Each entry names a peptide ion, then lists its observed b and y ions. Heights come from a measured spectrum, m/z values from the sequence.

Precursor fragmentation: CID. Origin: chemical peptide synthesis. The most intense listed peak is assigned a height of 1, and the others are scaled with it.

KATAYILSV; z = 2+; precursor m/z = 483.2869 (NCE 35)
200.139:0.01 <b2>
205.118:0.52 <y2>
268.147:0.01 <b5^2>
301.187:0.03 <b3>
318.202:0.22 <y3>
372.224:0.07 <b4>
381.231:0.10 <b7^2>
424.747:0.98 <b8^2>
431.286:0.24 <y4>
535.287:0.30 <b5>
594.350:0.07 <y5>
648.372:0.40 <b6>
665.387:0.02 <y6>
761.456:1.00 <b7>
766.435:0.01 <y7>
837.472:0.01 <y8>
848.488:0.57 <b8>

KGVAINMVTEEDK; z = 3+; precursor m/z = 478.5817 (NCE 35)
143.100:0.01 <b3^2>
147.113:0.01 <y1>
186.124:0.01 <b2>
235.160:0.01 <b5^2>
260.616:0.01 <y4^2>
262.140:0.02 <y2>
285.192:0.01 <b3>
292.182:0.01 <b6^2>
311.140:0.16 <y5^2>
356.229:0.03 <b4>
357.702:0.15 <b7^2>
360.674:0.08 <y6^2>
391.182:0.03 <y3>
407.236:0.81 <b8^2>
426.194:0.03 <y7^2>
457.760:0.13 <b9^2>
469.313:0.17 <b5>
520.225:0.10 <y4>
522.281:0.02 <b10^2>
575.276:0.01 <y10^2>
583.356:0.18 <b6>
586.803:0.03 <b11^2>
621.273:1.00 <y5>
644.316:0.06 <b12^2>
653.321:0.01 <y12^2>
714.397:0.34 <b7>
720.341:0.16 <y6>
813.465:0.05 <b8>
851.382:0.03 <y7>
914.513:0.01 <b9>
965.424:0.01 <y8>
1043.555:0.01 <b10>
1078.509:0.01 <y9>

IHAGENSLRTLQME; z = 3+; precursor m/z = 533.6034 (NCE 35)
148.060:0.01 <y1>
190.108:0.01 <b4^2>
251.150:0.01 <b2>
279.101:0.15 <y2>
311.651:0.01 <b6^2>
322.187:0.01 <b3>
355.167:0.01 <b7^2>
379.209:0.01 <b4>
389.200:0.02 <y6^2>
407.159:0.03 <y3>
411.709:0.02 <b8^2>
489.258:0.01 <y8^2>
489.759:0.06 <b9^2>
508.251:0.03 <b5>
520.244:0.01 <y4>
540.283:0.01 <b10^2>
546.279:0.01 <y9^2>
596.825:0.15 <b11^2>
610.801:0.01 <y10^2>
621.291:0.03 <y5>
622.294:0.01 <b6>
639.311:0.01 <y11^2>
660.855:1.00 <b12^2>
674.830:0.01 <y12^2>
709.326:0.01 <b7>
726.375:0.67 <b13^2>
743.359:0.01 <y13^2>
777.392:0.02 <y6>
822.410:0.01 <b8>
890.476:0.01 <y7>
977.508:0.01 <y8>
978.512:0.01 <b9>
1192.643:0.01 <b11>
1320.702:0.01 <b12>

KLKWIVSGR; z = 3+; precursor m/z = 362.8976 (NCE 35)
160.090:0.01 <y3^2>
175.119:0.02 <y1>
209.624:0.12 <y4^2>
232.140:0.08 <y2>
242.186:0.06 <b2>
266.166:0.02 <y5^2>
278.684:0.02 <b4^2>
319.172:1.00 <y3>
335.226:0.33 <b5^2>
359.206:0.01 <y6^2>
384.760:0.21 <b6^2>
418.241:0.73 <y4>
423.253:0.10 <y7^2>
428.276:0.06 <b7^2>
479.795:0.32 <y8^2>
531.325:0.06 <y5>
556.361:0.02 <b4>
669.445:0.05 <b5>
717.404:0.06 <y6>
768.513:0.01 <b6>
845.499:0.01 <y7>

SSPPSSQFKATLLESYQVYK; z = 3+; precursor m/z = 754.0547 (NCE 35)
269.155:0.02 <y4^2>
272.124:0.05 <b3>
310.176:0.21 <y2>
369.177:0.06 <b4>
394.203:0.04 <y6^2>
409.245:0.15 <y3>
456.209:0.05 <b5>
509.254:0.07 <b10^2>
515.266:0.08 <y8^2>
537.303:0.18 <y4>
543.241:0.04 <b6>
559.777:0.06 <b11^2>
571.808:0.09 <y9^2>
616.320:0.32 <b12^2>
622.332:0.04 <y10^2>
657.851:0.06 <y11^2>
671.299:0.15 <b7>
672.862:0.53 <b13^2>
700.366:0.41 <y5>
721.898:0.42 <y12^2>
737.383:0.94 <b14^2>
780.899:0.20 <b15^2>
787.398:0.63 <y6>
795.432:0.05 <y13^2>
818.368:0.10 <b8>
859.462:0.07 <y14^2>
862.430:0.33 <b16^2>
916.441:0.86 <y7>
926.460:0.36 <b17^2>
946.463:0.18 <b9>
946.494:0.18 <y16^2>
975.994:0.68 <b18^2>
995.020:1.00 <y17^2>
1017.500:0.12 <b10>
1029.525:0.61 <y8>
1057.526:0.53 <b19^2>
1087.062:0.01 <y19^2>
1118.548:0.07 <b11>
1142.609:0.11 <y9>
1231.632:0.03 <b12>
1243.657:0.04 <y10>
1314.694:0.01 <y11>
1344.716:0.04 <b13>

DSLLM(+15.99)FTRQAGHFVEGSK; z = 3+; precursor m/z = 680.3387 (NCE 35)
203.066:0.02 <b2>
234.145:0.02 <y2>
260.142:0.03 <y5^2>
291.166:0.09 <y3>
316.150:0.07 <b3>
402.206:0.18 <y7^2>
420.209:0.04 <y4>
429.234:0.10 <b4>
430.717:0.11 <y8^2>
466.235:0.06 <y9^2>
490.747:0.11 <b8^2>
519.277:0.16 <y5>
530.265:0.10 <y10^2>
554.776:0.25 <b9^2>
576.270:0.21 <b5>
590.295:0.18 <b10^2>
608.315:0.12 <y11^2>
618.806:0.15 <b11^2>
666.346:0.42 <y6>
687.335:0.15 <b12^2>
723.338:0.13 <b6>
732.373:0.62 <y13^2>
760.869:0.19 <b13^2>
803.405:0.16 <y7>
805.891:1.00 <y14^2>
810.404:0.18 <b14^2>
824.386:0.16 <b7>
860.426:0.34 <y8>
862.433:0.82 <y15^2>
874.925:0.32 <b15^2>
903.436:0.15 <b16^2>
918.975:0.50 <y16^2>
931.463:0.13 <y9>
946.952:0.15 <b17^2>
962.491:0.13 <y17^2>
980.487:0.05 <b8>
1059.522:0.07 <y10>
1108.546:0.02 <b9>
1179.583:0.05 <b10>
1215.623:0.01 <y11>
1236.604:0.10 <b11>
1316.671:0.01 <y12>
1373.663:0.01 <b12>
1463.739:0.01 <y13>

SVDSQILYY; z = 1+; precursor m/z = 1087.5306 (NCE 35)
345.145:0.01 <y2>
389.167:0.01 <b4>
458.229:0.01 <y3>
517.225:0.04 <b5>
571.313:0.02 <y4>
630.309:0.19 <b6>
699.371:0.01 <y5>
743.393:0.27 <b7>
786.403:0.01 <y6>
901.430:0.01 <y7>
906.457:1.00 <b8>
1000.499:0.01 <y8>

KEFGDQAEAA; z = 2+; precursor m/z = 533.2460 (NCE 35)
161.092:0.06 <y2>
258.145:0.01 <b2>
289.134:0.01 <b5^2>
290.135:0.02 <y3>
353.164:0.01 <b6^2>
361.172:0.02 <y4>
388.682:0.02 <b7^2>
405.213:0.04 <b3>
453.204:0.16 <b8^2>
462.235:0.03 <b4>
488.722:1.00 <b9^2>
489.230:1.00 <y5>
577.262:0.05 <b5>
604.257:0.01 <y6>
661.279:0.02 <y7>
705.320:0.07 <b6>
776.357:0.08 <b7>
808.347:0.04 <y8>
905.400:0.35 <b8>
937.390:0.01 <y9>
976.437:0.03 <b9>

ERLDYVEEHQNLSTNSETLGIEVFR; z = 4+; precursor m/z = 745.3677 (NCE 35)
211.132:0.01 <y3^2>
286.151:0.01 <b2>
322.187:0.11 <y2>
332.195:0.02 <y5^2>
339.166:0.01 <b5^2>
360.706:0.01 <y6^2>
391.184:0.01 <b9^3>
399.235:0.01 <b3>
417.248:0.06 <y7^2>
421.256:0.13 <y3>
453.222:0.01 <b7^2>
467.771:0.06 <y8^2>
509.579:0.03 <b12^3>
514.262:0.02 <b4>
532.293:0.03 <y9^2>
538.590:0.02 <b13^3>
550.298:0.36 <y4>
572.273:0.01 <b14^3>
586.273:0.02 <b9^2>
610.287:0.02 <b15^3>
639.298:0.10 <b16^3>
650.302:0.03 <b10^2>
663.382:0.24 <y5>
677.325:0.06 <b5>
682.312:0.10 <b17^3>
683.354:0.05 <y12^2>
707.323:0.06 <b11^2>
715.994:0.29 <b18^3>
720.404:1.00 <y6>
735.026:0.04 <y19^3>
753.689:0.03 <b19^3>
763.865:0.21 <b12^2>
768.049:0.02 <y20^3>
772.696:0.34 <b20^3>
776.394:0.03 <b6>
783.412:0.02 <y14^2>
807.381:0.10 <b13^2>
810.391:0.23 <b21^3>
822.403:0.01 <y21^3>
833.488:0.10 <y7>
840.434:0.01 <y15^2>
853.405:0.28 <b22^3>
857.905:0.09 <b14^2>
860.745:0.01 <y22^3>
886.428:0.25 <b23^3>
898.440:0.01 <y23^3>
904.463:0.02 <y16^2>
905.436:0.07 <b7>
914.927:0.22 <b15^2>
934.536:0.16 <y8>
935.451:0.17 <b24^3>
950.474:0.02 <y24^3>
958.443:0.09 <b16^2>
1022.964:0.17 <b17^2>
1034.479:0.01 <b8>
1037.514:0.03 <y18^2>
1063.578:0.02 <y9>
1073.488:0.25 <b18^2>
1130.030:0.03 <b19^2>
1150.610:0.02 <y10>
1151.569:0.01 <y20^2>
1158.541:0.30 <b20^2>
1171.538:0.01 <b9>
1264.653:0.01 <y11>
1279.604:0.04 <b22^2>
1329.138:0.01 <b23^2>
1347.156:0.01 <y23^2>
1413.639:0.01 <b11>

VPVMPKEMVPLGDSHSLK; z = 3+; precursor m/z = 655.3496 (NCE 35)
197.128:0.02 <b2>
260.197:0.02 <y2>
286.164:0.01 <y5^2>
296.197:0.03 <b3>
347.229:0.02 <y3>
372.188:0.04 <y7^2>
391.217:0.01 <b7^2>
427.237:0.14 <b4>
428.730:0.02 <y8^2>
456.738:0.08 <b8^2>
477.256:1.00 <y9^2>
484.288:0.01 <y4>
506.272:0.17 <b9^2>
524.290:0.08 <b5>
554.798:0.14 <b10^2>
571.320:0.10 <y5>
592.311:0.08 <y11^2>
611.340:0.20 <b11^2>
639.851:0.18 <b12^2>
686.347:0.08 <y6>
697.365:0.07 <b13^2>
720.879:0.04 <y13^2>
743.368:0.42 <y7>
769.406:0.34 <y14^2>
781.428:0.07 <b7>
809.410:0.06 <b15^2>
834.926:0.23 <y15^2>
852.926:0.11 <b16^2>
856.452:0.13 <y8>
884.460:0.42 <y16^2>
909.468:0.10 <b17^2>
912.468:0.10 <b8>
932.987:0.11 <y17^2>
953.505:0.66 <y9>
1011.537:0.60 <b9>
1052.573:0.02 <y10>
1183.614:0.01 <y11>
1221.673:0.01 <b11>
1312.657:0.01 <y12>
1393.722:0.01 <b13>
1440.752:0.01 <y13>

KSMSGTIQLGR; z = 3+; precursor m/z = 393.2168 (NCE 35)
116.574:0.01 <y2^2>
173.116:0.03 <y3^2>
174.091:0.01 <b3^2>
175.119:0.10 <y1>
216.134:0.01 <b2>
232.140:0.31 <y2>
237.145:0.15 <y4^2>
246.118:0.01 <b5^2>
293.687:0.10 <y5^2>
296.642:0.02 <b6^2>
344.211:0.38 <y6^2>
345.224:0.74 <y3>
347.175:0.03 <b3>
353.184:0.19 <b7^2>
372.722:0.10 <y7^2>
416.238:0.03 <y8^2>
417.213:0.31 <b8^2>
434.207:0.02 <b4>
473.283:1.00 <y4>
481.758:0.03 <y9^2>
491.228:0.02 <b5>
502.266:0.03 <b10^2>
525.274:0.06 <y10^2>
586.367:0.03 <y5>
592.276:0.20 <b6>
687.415:0.05 <y6>
705.360:0.10 <b7>
744.436:0.01 <y7>
831.468:0.01 <y8>
833.419:0.03 <b8>